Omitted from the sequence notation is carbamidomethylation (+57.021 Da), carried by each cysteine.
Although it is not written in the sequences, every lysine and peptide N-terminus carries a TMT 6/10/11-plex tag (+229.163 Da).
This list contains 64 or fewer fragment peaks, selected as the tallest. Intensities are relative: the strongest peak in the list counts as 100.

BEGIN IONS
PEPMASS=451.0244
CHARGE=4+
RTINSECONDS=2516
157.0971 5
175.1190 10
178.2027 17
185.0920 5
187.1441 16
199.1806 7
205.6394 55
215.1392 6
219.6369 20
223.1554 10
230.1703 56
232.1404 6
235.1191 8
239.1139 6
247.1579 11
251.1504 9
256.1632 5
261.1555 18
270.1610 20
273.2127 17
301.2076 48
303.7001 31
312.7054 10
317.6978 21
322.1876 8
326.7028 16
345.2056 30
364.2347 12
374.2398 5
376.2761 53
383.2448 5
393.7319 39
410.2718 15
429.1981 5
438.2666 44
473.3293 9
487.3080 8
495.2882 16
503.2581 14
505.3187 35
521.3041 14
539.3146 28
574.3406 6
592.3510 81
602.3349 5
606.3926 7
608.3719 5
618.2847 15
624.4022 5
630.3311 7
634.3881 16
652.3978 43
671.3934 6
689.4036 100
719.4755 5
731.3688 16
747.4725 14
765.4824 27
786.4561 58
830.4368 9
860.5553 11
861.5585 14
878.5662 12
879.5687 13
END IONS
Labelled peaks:
y1+: 376.2761
y2+: 505.3187
y3+: 592.3510
y4+: 689.4036
y4++: 345.2056
y5+: 786.4561
y5++: 393.7319
b1+: 301.2076
b2+: 438.2666
b2++: 219.6369
b3+: 539.3146
b3++: 270.1610
b4+: 652.3978
b4++: 326.7028
b5+: 765.4824
b5++: 383.2448
b6+: 878.5662
y2-H2O+: 487.3080
y3-H2O+: 574.3406
y4-H2O+: 671.3934
b3-H2O+: 521.3041
b3-H2O++: 261.1555
b4-H2O+: 634.3881
b4-H2O++: 317.6978
b5-H2O+: 747.4725
b5-H2O++: 374.2398
b6-H2O+: 860.5553
a1+: 273.2127
a2+: 410.2718
a4+: 624.4022
internal-PS-CO: 157.0971
internal-PS: 185.0920
internal-TL-CO: 187.1441
internal-TL: 215.1392
internal-LH-CO: 223.1554
internal-HP: 235.1191
internal-HT: 239.1139
internal-LH: 251.1504
internal-ILH: 364.2347
intact tag: 230.1703
b6+ isotope: 879.5687
Peptide matches: {"AHTLILHPPSEK": 0.99}
Chemical formula: C77[13C]8H139N19[15N]2O21
Bonds covered: 11 of 11

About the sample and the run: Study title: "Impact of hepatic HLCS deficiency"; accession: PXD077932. This one is from Mus musculus. Sample conditions: run type: fraction series; material: liver; genotype: Hlcs floxed; time: 24 h fasted; tmt mix: eGFP-injected control and iCre-injected Hlcs liver knockout; fraction: 10. Enzymatic digestion was performed using trypsin. Instrument used: Orbitrap Fusion Lumos. Fragmentation used: HCD.